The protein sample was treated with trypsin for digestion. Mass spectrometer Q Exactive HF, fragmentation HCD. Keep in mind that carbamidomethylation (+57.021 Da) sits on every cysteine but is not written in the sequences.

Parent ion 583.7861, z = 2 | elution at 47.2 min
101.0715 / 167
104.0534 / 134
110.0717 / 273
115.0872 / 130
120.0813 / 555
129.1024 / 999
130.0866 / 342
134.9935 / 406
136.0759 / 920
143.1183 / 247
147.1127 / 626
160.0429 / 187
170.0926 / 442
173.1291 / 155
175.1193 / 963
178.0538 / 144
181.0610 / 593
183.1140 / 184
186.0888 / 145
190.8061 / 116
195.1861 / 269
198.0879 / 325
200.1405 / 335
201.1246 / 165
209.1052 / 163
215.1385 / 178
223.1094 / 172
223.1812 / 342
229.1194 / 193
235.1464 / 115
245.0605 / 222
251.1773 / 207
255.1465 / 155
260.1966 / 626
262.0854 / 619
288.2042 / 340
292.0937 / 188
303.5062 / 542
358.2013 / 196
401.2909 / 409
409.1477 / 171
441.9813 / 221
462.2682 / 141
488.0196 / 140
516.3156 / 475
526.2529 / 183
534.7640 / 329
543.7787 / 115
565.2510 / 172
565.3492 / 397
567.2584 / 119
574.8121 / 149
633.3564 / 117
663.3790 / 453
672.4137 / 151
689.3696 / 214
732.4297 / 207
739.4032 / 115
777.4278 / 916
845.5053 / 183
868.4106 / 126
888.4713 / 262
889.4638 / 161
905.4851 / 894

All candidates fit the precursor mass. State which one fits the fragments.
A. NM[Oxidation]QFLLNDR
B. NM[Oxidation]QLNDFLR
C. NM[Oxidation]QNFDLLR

C (NM[Oxidation]QNFDLLR). Count of matched b and y ions: 4 for A, 5 for B and 8 for C.

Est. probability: 99%
Identified fragments: imm Q = 101.0715; imm M = 104.0534; imm F = 120.0813; y1 = 175.1193; b2-CH4SO = 198.0879; b2-NH3 = 245.0605; b2 = 262.0854; y2 = 288.2042; y3 = 401.2909; y4 = 516.3156; y5 = 663.3790; y6 = 777.4278; y7 = 905.4851